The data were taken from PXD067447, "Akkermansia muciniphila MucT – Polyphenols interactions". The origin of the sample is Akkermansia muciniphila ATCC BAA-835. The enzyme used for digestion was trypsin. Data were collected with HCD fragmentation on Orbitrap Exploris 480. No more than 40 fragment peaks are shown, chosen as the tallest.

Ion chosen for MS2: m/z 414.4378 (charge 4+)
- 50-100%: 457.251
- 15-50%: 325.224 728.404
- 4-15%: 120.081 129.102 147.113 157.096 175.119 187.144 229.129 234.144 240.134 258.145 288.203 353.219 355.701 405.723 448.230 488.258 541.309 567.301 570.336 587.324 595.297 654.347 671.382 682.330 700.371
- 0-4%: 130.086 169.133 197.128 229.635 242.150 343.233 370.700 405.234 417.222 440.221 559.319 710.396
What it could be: {"KKYMDEDNDFHGR": "low"}
Neutral mass: 1653.722 Da
Marked peaks:
mz,ion
129.102,b2^2+
120.081,imm(F)
175.119,y1
Probably co-isolated: VGTIPANR/2 at m/z 414.24, with b2 157.096, b3 258.145, y4 457.251, y5 570.336, y6 671.382, y7 728.404